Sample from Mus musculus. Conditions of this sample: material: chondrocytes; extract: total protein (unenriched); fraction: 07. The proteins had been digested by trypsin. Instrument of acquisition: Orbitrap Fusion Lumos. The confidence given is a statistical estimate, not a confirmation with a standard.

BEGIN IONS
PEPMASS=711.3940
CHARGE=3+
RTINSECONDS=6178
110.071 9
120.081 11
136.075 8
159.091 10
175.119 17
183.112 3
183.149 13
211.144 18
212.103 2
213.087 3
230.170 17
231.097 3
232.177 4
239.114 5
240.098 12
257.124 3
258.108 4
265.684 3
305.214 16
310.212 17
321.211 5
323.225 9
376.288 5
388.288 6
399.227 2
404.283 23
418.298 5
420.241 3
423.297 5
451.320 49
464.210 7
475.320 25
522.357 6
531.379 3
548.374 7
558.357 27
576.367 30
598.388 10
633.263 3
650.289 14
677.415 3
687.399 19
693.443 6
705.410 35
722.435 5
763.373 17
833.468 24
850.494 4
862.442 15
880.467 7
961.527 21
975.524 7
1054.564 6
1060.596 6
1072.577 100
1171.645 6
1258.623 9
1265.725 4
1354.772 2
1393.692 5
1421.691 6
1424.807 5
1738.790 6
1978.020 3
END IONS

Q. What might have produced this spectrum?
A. (tmtpro)-VATEQQVPLVLWSSDR
ID confidence: secure
Also possible: n/a

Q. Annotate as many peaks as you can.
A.
1072.577,y9
705.410,b4
576.367,b3
558.357,b3-H2O
475.320,b2
833.468,b5
404.283,b1
961.527,b6
687.399,b4-H2O
211.144,int. PL
763.373,y6
175.119,y1
310.212,int. VPL
305.214,cleaved tag
862.442,y7
650.289,y5
183.149,int. PL-CO
240.098,int. EQ-H2O
159.091,immonium W
464.210,y4
975.524,y8
548.374,a3
1054.564,y9-H2O
1171.645,y10
1060.596,b7
423.297,int. PLVL
376.288,a1
258.108,int. EQ
677.415,a4
257.124,int. QQ
213.087,int. TE-H2O
633.263,y5-NH3
231.097,int. TE

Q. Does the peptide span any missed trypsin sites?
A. Zero.

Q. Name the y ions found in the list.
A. y1, y4, y5, y6, y7, y8, y9 and y10.

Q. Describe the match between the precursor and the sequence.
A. The m/z calculates to 711.3939, so the error is +0.2 ppm.